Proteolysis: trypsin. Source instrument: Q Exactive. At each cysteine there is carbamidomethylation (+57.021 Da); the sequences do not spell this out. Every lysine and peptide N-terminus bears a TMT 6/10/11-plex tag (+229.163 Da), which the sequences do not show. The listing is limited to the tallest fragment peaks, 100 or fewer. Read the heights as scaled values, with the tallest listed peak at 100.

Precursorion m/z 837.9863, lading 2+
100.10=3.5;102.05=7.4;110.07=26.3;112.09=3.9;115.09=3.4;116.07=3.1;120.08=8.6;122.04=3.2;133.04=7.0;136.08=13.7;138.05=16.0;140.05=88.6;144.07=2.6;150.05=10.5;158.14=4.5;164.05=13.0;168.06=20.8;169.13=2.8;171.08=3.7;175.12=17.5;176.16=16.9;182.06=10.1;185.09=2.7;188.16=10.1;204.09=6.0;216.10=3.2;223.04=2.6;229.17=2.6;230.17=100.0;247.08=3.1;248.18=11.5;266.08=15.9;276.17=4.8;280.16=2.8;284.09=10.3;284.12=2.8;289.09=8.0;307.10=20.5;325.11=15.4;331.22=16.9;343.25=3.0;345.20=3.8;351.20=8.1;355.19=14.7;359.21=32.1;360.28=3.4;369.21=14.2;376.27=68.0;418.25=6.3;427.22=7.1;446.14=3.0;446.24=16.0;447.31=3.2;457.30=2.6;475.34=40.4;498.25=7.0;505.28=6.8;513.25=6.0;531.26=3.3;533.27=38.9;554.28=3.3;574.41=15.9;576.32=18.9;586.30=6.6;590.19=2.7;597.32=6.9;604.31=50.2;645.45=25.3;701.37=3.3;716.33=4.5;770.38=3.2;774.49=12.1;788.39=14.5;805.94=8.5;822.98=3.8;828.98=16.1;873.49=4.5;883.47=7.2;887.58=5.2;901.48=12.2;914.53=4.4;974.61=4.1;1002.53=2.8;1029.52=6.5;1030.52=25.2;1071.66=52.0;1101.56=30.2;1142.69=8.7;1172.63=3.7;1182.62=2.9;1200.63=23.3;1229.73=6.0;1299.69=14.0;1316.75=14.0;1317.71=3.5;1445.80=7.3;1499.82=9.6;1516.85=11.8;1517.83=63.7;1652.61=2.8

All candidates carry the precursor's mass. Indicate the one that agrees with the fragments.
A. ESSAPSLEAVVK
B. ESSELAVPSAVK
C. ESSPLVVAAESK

A, which is ESSAPSLEAVVK. How many b and y ions does each candidate match? 22 for A, 10 for B and 8 for C.

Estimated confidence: 0.99
Fragment assignments: 102.05 -> imm(E); 185.09 -> int PS; 230.17 -> whole tag; 331.22 -> a1; 359.21 -> b1; 376.27 -> y1; 418.25 -> a2; 427.22 -> int PSLE; 446.24 -> b2; 475.34 -> y2; 498.25 -> int PSLEA; 505.28 -> a3; 533.27 -> b3; 574.41 -> y3; 576.32 -> a4; 586.30 -> b4-H2O; 597.32 -> int PSLEAV; 604.31 -> b4; 645.45 -> y4; 701.37 -> b5; 770.38 -> b6-H2O; 774.49 -> y5; 788.39 -> b6; 828.98 -> parent-H2O 2+; 873.49 -> a7; 883.47 -> b7-H2O; 887.58 -> y6; 901.48 -> b7; 974.61 -> y7; 1002.53 -> a8; 1030.52 -> b8; 1071.66 -> y8; 1101.56 -> b9; 1142.69 -> y9; 1172.63 -> a10; 1182.62 -> b10-H2O; 1200.63 -> b10; 1229.73 -> y10; 1299.69 -> b11; 1316.75 -> y11